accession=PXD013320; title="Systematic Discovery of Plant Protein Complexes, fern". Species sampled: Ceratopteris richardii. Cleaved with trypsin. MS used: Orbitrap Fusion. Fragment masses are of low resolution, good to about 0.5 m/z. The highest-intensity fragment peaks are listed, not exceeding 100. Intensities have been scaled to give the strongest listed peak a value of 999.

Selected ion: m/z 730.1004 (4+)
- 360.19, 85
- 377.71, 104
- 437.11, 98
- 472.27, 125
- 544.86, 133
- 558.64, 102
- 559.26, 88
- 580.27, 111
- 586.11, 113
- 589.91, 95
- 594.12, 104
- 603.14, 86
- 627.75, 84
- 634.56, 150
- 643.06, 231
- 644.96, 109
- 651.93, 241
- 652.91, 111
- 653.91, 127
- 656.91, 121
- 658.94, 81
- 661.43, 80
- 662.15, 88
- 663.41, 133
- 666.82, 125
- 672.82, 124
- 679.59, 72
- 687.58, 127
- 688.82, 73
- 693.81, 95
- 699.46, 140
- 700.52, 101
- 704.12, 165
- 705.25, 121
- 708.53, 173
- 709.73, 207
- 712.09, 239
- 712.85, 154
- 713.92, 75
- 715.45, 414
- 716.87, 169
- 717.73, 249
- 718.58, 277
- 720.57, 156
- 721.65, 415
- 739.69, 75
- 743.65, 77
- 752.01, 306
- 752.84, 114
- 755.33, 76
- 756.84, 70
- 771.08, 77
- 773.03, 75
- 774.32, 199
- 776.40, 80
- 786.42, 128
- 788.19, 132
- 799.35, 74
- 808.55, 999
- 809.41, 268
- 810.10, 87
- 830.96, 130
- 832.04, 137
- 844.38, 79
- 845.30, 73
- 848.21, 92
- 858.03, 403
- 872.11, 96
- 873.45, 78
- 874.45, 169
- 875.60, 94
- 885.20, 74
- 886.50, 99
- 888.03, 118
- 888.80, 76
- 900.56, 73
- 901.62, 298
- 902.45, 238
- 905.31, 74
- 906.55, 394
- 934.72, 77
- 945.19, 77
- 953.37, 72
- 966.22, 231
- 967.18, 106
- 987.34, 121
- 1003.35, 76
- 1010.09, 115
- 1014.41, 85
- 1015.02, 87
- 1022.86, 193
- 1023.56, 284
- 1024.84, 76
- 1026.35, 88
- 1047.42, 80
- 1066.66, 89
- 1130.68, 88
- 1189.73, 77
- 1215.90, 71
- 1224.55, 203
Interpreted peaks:
651.93 → b12++ or y11++
708.53 → b13++
715.45 → y19+++
752.01 → y13++
773.03 → b14++
774.32 → y6 or b7
808.55 → y14++ or b15++
858.03 → y15++ or b16++
873.45 → b8
901.62 → y16++
906.55 → b17-H2O++
966.22 → y17++
987.34 → b9
Match: GHSYSEIVNESVIEAVDSLNPFM[Oxidation]HAR
P(correct): 0.90
Mods: oxidation on M23 | Calculated mass: 2916.3712 Da | Explained intensity: 27% | Bond coverage: 6 of 25 | Precursor neutral mass: 2916.372 Da